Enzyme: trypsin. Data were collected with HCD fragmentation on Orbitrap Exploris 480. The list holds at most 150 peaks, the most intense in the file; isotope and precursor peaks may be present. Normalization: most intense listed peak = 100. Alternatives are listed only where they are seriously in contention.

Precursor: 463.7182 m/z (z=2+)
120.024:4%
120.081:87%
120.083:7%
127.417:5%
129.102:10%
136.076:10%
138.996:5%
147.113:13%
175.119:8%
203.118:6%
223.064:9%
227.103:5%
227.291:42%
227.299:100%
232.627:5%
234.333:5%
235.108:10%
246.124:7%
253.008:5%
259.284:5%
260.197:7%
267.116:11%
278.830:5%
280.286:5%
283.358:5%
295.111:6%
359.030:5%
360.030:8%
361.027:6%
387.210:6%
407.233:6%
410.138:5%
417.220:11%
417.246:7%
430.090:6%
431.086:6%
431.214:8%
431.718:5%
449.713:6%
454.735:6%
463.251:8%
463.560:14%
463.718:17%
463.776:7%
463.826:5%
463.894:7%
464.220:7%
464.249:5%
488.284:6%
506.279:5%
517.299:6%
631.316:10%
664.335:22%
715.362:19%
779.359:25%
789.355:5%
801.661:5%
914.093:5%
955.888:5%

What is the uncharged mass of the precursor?
Mass (neutral) 925.422 Da, computed as (m/z − 1.00728) × 2.

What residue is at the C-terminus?
That is lysine (K).

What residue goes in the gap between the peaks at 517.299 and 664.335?
The peaks are 147.036 apart, matching methionine (M) with oxidation with residue mass 147.035.

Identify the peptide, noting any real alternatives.
FDM[Oxidation]EQLK (0.99)

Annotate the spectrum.
120.081 → imm(F)
129.102 → y1-H2O+
147.113 → y1+
235.108 → a2+
260.197 → y2+
410.138 → b3+
431.718 → precursor-CH4SO++
463.718 → precursor++
517.299 → y4+
664.335 → y5+
715.362 → y6-CH4SO+
779.359 → y6+